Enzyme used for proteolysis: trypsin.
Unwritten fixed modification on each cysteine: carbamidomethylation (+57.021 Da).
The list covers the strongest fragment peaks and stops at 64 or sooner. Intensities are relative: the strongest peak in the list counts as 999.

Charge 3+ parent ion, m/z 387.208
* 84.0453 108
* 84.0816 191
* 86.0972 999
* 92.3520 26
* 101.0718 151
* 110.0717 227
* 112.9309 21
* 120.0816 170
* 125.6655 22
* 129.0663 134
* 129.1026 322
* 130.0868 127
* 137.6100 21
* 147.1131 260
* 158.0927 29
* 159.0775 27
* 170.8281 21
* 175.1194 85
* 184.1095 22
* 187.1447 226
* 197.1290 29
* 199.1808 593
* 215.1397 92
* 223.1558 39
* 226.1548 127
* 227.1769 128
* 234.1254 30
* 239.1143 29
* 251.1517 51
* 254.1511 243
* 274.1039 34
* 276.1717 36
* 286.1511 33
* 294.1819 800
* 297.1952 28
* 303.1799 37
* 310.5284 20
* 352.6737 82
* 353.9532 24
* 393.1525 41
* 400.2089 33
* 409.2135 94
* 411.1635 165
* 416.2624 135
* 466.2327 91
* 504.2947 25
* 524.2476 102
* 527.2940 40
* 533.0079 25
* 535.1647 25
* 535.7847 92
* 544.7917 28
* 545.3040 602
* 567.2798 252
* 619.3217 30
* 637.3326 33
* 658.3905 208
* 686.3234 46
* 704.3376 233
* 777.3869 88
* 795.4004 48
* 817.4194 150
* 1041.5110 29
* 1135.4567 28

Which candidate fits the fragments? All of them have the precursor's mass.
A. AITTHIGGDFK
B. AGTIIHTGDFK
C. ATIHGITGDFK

Choice B (AGTIIHTGDFK).

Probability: 99%
Ion assignments:
y1 +K: 147.1131
y2 +F: 294.1819
y3 +D: 409.2135
y4 +G: 466.2327
y5 +T: 567.2798
y6 +H: 704.3376
y6++: 352.6737
y7 +I: 817.4194
y10++ +GTI: 544.7917
b2 +AG: 129.0663
y1-H2O: 129.1026
y1-NH3: 130.0868
y2-H2O: 276.1717
y6-H2O: 686.3234
y7-H2O++: 400.2089
y10-H2O++: 535.7847
a2: 101.0718
GT internal: 159.0775
TI-CO internal: 187.1447
TI-H2O internal: 197.1290
II-CO internal: 199.1808
TI internal: 215.1397
IH-CO internal: 223.1558
II internal: 227.1769
HT internal: 239.1143
IH internal: 251.1517
TGD internal: 274.1039
HTGD internal: 411.1635
immonium K-NH3: 84.0816
immonium L/I: 86.0972
immonium H: 110.0717
immonium F: 120.0816